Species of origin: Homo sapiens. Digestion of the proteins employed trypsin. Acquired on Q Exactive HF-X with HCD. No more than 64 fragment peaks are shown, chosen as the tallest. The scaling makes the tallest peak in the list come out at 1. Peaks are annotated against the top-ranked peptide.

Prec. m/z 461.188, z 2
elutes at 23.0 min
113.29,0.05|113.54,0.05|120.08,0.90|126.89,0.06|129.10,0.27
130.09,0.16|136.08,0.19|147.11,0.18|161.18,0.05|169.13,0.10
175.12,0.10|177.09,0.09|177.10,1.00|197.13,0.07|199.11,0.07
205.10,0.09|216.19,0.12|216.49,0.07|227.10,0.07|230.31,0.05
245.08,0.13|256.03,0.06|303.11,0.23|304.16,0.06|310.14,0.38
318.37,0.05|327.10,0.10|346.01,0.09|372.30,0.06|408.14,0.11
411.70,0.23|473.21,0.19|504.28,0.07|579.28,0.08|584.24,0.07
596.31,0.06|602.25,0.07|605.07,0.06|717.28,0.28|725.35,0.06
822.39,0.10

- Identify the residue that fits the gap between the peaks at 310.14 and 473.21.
  The gap amounts to 163.07; the matching residue is tyrosine (Y) at residue mass 163.06.

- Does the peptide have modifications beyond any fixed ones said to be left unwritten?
  Yes, it bears dioxidation on M6.

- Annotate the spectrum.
  147.11 y1; 310.14 y2; 473.21 y3; 602.25 y4; 717.28 y5; 205.10 b2; 129.10 y1-H2O; 130.09 y1-NH3; 584.24 y4-H2O; 177.10 a2; 245.08 int DE; 327.10 int YM(+31.99); 408.14 int DEY; 120.08 immonium F; 136.08 immonium Y

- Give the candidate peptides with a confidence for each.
  - GFDEYM(+31.99)K (high, 90%)

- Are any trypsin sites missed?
  No missed sites.

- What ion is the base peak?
  At m/z 177.10 the ion is a2, which denotes the first 2 residues (GF), charge 1+, minus CO.

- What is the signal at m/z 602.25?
  m/z 602.25 is assigned as y4, that is, the last 4 residues (EYMK), charge 1+.